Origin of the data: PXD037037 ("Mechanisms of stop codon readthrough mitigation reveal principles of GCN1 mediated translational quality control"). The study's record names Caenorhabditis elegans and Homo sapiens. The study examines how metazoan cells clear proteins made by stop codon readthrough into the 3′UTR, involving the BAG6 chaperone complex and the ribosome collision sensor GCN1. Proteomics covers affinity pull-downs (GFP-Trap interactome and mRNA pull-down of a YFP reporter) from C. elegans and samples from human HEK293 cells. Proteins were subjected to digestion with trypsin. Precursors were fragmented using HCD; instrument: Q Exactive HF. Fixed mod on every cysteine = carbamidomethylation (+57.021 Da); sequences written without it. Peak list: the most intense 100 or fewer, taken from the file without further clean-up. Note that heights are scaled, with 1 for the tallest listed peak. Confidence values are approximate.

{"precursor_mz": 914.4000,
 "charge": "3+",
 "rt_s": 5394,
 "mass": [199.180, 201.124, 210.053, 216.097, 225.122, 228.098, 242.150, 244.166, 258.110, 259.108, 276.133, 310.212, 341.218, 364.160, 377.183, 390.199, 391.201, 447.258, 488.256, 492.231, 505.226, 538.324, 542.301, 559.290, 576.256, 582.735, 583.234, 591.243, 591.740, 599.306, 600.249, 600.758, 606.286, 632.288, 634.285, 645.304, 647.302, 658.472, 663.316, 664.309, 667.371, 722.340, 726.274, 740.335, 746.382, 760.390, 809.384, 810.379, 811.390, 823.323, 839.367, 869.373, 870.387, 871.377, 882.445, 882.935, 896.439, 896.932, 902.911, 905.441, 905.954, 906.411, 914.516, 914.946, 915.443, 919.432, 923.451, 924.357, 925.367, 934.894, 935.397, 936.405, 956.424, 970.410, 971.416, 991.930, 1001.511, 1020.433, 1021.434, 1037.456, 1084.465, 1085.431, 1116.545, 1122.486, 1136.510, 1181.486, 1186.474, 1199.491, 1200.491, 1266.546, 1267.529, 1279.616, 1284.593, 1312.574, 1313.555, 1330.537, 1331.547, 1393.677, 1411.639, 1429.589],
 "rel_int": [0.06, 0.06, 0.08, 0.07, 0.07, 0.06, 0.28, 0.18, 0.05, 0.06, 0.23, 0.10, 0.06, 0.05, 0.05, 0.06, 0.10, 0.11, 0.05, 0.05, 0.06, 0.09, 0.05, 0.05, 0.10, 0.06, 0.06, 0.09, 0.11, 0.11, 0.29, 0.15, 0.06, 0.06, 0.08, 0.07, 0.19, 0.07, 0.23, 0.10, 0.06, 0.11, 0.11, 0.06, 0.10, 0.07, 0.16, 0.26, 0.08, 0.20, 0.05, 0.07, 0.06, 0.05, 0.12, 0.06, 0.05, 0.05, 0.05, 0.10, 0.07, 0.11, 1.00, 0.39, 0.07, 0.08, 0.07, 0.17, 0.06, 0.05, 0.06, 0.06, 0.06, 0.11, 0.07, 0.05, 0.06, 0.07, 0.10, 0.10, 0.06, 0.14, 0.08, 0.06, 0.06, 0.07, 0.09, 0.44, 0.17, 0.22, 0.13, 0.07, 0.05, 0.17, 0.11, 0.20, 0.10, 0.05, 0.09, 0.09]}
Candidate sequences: {"FQTPHEESQDIVGSTDCFGSQM[Oxidation]PK": "99%"}
Modifications: oxidation on M22
Intensity explained: 38%
Species: Caenorhabditis elegans
Measured neutral mass: 2740.178 Da
Residues whose order the peaks leave open: F1-Q2, P4-E6, G13-S14, S20-Q21, P23-K24
Annotated peaks:
244.17: y2 +PK
391.20: y3 +M[Oxidation]
606.29: y5 +SQ
663.32: y6 +G
810.38: y7 +F
970.41: y8 +C
1085.43: y9 +D
1186.47: y10 +T
1330.54: y12 +GS
1429.59: y13 +V
276.13: b2 +FQ
377.18: b3 +T
740.34: b6 +PHE
869.37: b7 +E
956.42: b8 +S
1084.47: b9 +Q
1199.49: b10 +D
600.25: b10^2
1312.57: b11 +I
1411.64: b12 +V
645.30: y6-H2O
746.38: y7-CH4SO
906.41: y8-CH4SO
1021.43: y9-CH4SO
1122.49: y10-CH4SO
259.11: b2-NH3
1181.49: b10-H2O
591.24: b10-H2O^2
591.74: b10-NH3^2
364.16: PHE internal
811.39: y7 isotope
971.42: y8 isotope
1200.49: b10 isotope
1331.55: y12 isotope